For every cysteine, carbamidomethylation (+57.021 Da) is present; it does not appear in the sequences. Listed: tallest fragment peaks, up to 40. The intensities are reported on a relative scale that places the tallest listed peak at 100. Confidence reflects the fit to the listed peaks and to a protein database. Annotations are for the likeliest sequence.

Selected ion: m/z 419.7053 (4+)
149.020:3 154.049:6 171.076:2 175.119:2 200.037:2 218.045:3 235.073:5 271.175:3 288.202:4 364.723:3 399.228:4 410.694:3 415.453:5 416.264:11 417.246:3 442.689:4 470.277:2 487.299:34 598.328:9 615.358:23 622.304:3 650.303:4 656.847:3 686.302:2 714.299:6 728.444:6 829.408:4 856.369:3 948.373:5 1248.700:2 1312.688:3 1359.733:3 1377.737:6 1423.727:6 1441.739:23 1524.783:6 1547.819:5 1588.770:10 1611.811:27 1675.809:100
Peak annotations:
  175.119 y1
  288.202 y2
  416.264 y3
  487.299 y4
  615.358 y5
  728.444 y6
  364.723 y6(2+)
  1312.688 y11
  656.847 y11(2+)
  1441.739 y12
  1588.770 y13
  235.073 b2
  948.373 b8
  271.175 y2-NH3
  399.228 y3-NH3
  470.277 y4-NH3
  598.328 y5-NH3
  1248.700 y11-CH4SO
  1377.737 y12-CH4SO
  1423.727 y12-H2O
  171.076 b2-CH4SO
  686.302 b12-NH3(2+)
  415.453 precursor-NH3(4+)
  1675.809 precursor
Interpretation: SM[Oxidation]ESM[Oxidation]RGHLQAQLR
Confidence: 99%
Could also be: nothing close
Mods: oxidation on M2 and oxidation on M5
Calculated mass: 1674.7930 Da
Intensity explained: 76%
Backbone bonds with an ion: 9 of 13
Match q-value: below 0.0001
Stretches of unproven order: S4-H8

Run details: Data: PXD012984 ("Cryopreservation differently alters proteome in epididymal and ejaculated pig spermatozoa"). In terms of species, the sample is from Sus scrofa domesticus. Sample conditions: material: spermatozoa. Enzymatic digestion was performed using trypsin. MS/MS acquired on TripleTOF 5600.